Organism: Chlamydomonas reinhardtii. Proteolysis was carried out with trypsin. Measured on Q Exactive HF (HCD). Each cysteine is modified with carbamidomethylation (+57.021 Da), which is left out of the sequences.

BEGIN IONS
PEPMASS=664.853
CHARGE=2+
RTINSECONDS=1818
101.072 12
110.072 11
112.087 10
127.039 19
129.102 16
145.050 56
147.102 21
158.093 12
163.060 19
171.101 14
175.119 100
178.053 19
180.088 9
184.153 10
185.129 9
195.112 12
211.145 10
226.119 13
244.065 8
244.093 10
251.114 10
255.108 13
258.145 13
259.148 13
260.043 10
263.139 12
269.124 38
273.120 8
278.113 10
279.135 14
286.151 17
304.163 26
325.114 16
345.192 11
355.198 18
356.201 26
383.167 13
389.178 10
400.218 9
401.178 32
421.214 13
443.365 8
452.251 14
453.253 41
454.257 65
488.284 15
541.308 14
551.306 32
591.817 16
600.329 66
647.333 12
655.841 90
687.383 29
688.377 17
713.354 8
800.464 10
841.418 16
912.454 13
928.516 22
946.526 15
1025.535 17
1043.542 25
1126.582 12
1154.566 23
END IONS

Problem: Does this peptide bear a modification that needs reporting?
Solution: The answer is no.

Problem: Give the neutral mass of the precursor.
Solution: The value is 1327.691 Da, the product of (m/z − 1.00728) and 2.

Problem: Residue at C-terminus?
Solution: Arginine, i.e. R.

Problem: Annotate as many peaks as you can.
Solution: 101.072 = Imm-Q, 112.087 = Imm-R-NH3, 158.093 = y1-NH3, 175.119 = y1, 185.129 = int(LA), 244.093 = int(DQ), 269.124 = b2-NH3, 286.151 = b2, 304.163 = y2, 383.167 = b3-H2O, 400.218 = y3-NH3, 401.178 = b3, 421.214 = b7++, 488.284 = y4, 591.817 = y10-NH3++, 600.329 = y10++, 655.841 = p-H2O++, 687.383 = y6, 713.354 = b6, 800.464 = y7, 841.418 = b7, 912.454 = b8, 928.516 = y8, 1025.535 = b9, 1043.542 = y9, 1126.582 = a10, 1154.566 = b10

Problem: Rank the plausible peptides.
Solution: ERDQLAQALER, near certain